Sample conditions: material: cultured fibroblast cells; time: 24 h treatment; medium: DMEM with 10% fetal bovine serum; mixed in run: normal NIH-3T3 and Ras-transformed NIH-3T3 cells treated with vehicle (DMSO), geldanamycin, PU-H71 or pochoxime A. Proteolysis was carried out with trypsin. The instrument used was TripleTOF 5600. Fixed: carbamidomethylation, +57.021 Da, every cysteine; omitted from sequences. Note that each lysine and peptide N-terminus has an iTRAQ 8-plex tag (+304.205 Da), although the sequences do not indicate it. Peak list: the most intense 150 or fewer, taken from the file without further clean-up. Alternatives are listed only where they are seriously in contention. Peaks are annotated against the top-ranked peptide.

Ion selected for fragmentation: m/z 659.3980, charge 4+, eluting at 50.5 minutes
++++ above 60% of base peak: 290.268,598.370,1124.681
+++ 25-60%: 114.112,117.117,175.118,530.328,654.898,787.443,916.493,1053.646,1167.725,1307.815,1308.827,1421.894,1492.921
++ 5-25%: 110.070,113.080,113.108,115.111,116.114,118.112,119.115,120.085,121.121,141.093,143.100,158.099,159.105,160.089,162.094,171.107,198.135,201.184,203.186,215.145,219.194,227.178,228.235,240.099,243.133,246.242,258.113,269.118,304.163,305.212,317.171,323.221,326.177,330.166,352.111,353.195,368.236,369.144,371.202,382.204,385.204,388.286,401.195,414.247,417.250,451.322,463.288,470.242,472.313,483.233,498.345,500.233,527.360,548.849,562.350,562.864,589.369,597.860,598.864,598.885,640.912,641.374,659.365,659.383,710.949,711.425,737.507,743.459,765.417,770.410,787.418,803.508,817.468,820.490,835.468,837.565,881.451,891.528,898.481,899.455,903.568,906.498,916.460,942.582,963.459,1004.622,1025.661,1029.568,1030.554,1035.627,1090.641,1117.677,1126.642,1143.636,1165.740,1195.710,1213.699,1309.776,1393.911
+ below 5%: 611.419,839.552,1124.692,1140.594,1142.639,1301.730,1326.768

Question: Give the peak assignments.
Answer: reporter ion at 113.108 | reporter ion at 114.112 | reporter ion at 115.111 | reporter ion at 116.114 | reporter ion at 117.117 | reporter ion at 118.112 | reporter ion at 119.115 | reporter ion at 121.121 | y1 at 175.118 | y2 at 304.163 | cleaved tag at 305.212 | y3 at 417.250 | internal-LEQE at 500.233 | y4 at 530.328 | b6-18^2 at 589.369 | b6^2 at 598.370 | y5-18 at 641.374 | b7^2 at 654.898 | y12-18^2 at 711.425 | b1 at 737.507 | y6-17 at 770.410 | y6 at 787.443 | b10^2 at 803.508 | y7-17 at 899.455 | y7 at 916.460 | y8 at 1029.568 | b4-18 at 1035.627 | b4 at 1053.646 | b5 at 1124.681 | y9 at 1142.639 | a6 at 1167.725 | b6 at 1195.710 | y10 at 1213.699 | y11 at 1326.768 | b8 at 1421.894 | b9 at 1492.921

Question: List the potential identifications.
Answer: KTSQAALLALLEQELIER
Conf.: confident, 99%

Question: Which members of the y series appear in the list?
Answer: y1, y2, y3, y4, y6, y7, y8, y9, y10 and y11.

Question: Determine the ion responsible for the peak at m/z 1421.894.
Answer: m/z 1421.894 corresponds to b8, i.e. the first 8 residues (KTSQAALL), charge 1+.

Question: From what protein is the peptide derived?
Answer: Serine/threonine-protein phosphatase 4 regulatory subunit 1 (Ppp4r1, Q8K2V1), residues 149 to 166.

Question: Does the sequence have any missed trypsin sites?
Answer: Yes, 1: after K1.